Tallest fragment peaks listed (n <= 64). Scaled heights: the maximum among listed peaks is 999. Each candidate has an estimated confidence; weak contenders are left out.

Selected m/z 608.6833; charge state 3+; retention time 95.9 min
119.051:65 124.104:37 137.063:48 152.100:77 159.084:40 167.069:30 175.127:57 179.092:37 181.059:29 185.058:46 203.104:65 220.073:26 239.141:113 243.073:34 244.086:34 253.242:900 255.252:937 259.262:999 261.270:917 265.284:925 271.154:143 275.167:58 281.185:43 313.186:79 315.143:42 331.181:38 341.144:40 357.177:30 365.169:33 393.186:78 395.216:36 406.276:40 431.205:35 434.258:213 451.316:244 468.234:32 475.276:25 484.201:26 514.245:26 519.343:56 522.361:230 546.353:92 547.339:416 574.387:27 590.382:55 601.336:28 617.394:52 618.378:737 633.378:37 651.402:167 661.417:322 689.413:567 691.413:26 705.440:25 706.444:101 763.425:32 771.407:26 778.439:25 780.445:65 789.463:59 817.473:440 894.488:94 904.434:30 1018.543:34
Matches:
1. [TMTpro]-ELAAQLNEEAK[TMTpro] [secure, 99%]
Modified residues: a TMTpro tag on the N-terminus and a TMTpro tag on K11
Chemical formula: C67[13C]14H136N16[15N]4O26
Calculated mass: 1823.0286 Da
Precursor error: -0.3 ppm
Matched intensity: 36%
Cleavages seen: 10 of 10
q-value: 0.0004
Ion assignments: b3 = 618.378, b4 = 689.413, b5 = 817.473, b2 = 547.339, a4 = 661.417, y1 = 451.316, y2 = 522.361, b1 = 434.258, y3 = 651.402, y5 = 894.488, internal AQL = 313.186, y4 = 780.445, a2 = 519.343, a3 = 590.382, y4-NH3 = 763.425, internal LNE = 357.177

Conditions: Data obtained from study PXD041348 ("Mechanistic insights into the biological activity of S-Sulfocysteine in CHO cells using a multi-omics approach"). The sample originates from Cricetulus griseus. Experimental condition: run type: fraction series; strain: CHO-K1 GS; material: cells; extract: tryptic peptides, high pH reversed-phase fraction; fraction: fraction 1. Proteolytic enzyme: trypsin. The data come from timsTOF Pro.